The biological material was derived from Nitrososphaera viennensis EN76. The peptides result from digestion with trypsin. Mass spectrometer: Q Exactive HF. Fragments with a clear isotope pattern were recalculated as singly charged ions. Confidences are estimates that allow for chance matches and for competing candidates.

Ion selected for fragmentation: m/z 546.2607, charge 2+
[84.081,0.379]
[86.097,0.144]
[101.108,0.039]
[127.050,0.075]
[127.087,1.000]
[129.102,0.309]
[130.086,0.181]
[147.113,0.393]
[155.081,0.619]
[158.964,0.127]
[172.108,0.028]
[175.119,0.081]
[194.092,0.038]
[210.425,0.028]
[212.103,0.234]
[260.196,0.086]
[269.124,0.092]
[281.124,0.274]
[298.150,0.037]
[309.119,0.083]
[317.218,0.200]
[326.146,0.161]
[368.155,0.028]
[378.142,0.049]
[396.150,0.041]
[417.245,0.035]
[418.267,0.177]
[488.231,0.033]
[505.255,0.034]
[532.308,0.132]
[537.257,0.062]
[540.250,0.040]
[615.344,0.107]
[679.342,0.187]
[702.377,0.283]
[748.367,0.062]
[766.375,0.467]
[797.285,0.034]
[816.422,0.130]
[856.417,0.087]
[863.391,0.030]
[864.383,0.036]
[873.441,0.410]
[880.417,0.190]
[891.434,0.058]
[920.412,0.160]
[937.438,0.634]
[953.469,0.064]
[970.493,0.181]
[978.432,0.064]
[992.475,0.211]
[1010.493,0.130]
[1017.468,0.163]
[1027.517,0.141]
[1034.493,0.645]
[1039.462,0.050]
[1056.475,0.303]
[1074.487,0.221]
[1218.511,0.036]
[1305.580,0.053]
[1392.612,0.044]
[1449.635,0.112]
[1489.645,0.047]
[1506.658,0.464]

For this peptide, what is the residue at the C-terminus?
Lysine (K)

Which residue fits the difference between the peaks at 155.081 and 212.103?
Taking the difference yields 57.022, in agreement with glycine (G), residue mass 57.021.

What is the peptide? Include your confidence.
GPGNSM[+15.9949]NTGLK
Estimated probability: 99%

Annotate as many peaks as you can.
  84.081 imm. K-NH3
  86.097 imm. L/I
  101.108 imm. K
  127.087 a2
  129.102 y1-H2O
  130.086 y1-NH3
  147.113 y1
  155.081 b2
  194.092 b3-H2O
  212.103 b3
  260.196 y2
  269.124 int. PGN
  298.150 a4
  309.119 b4-NH3
  317.218 y3
  326.146 b4
  396.150 b5-NH3
  418.267 y4
  532.308 y5
  537.257 prec-H2O++
  615.344 y6-CH4SO
  679.342 y6
  702.377 y7-CH4SO
  748.367 y7-H2O
  766.375 y7
  816.422 y8-CH4SO
  863.391 y8-NH3
  873.441 y9-CH4SO
  880.417 y8
  920.412 y9-NH3
  937.438 y9
  970.493 y10-CH4SO
  1017.468 y10-NH3
  1034.493 y10

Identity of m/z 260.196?
It is y2 at m/z 260.196: the last 2 residues (LK), charge 1+.